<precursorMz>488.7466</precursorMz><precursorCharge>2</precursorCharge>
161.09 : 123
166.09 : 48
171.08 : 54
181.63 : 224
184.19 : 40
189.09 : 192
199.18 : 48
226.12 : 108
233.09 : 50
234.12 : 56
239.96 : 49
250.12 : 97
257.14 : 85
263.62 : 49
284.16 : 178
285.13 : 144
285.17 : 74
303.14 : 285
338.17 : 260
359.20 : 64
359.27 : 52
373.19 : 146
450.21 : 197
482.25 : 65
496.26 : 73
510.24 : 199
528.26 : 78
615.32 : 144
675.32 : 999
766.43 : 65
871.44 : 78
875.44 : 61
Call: TSIPQFHF
Probability: 99%
Mods: none
Formula: C47H65N11O12
Precursor mass error: -2.8 ppm
Intensity explained: 68%
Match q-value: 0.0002
Observed mass: 975.479 Da
Termini: one end was not made by the enzyme
Ion assignments: 166.09 y1, 303.14 y2, 450.21 y3, 675.32 y5, 338.17 y5++, 875.44 y7, 189.09 b2, 285.13 y2-H2O, 171.08 b2-H2O, 284.16 b3-H2O, 161.09 a2, 226.12 int(PQ), 373.19 int(PQF), 510.24 int(PQFH)

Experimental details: Organism(s): Saccharomyces cerevisiae. Vacuole isolation from stationary-phase cells; digestion with the Preomics iST kit; label-free DDA on an Orbitrap Eclipse with FAIMS (-45/-65 V); Proteome Discoverer search against UniProt yeast, 1% FDR. The proteins had been digested by trypsin. The instrument was Orbitrap Eclipse, and the fragmentation method was HCD.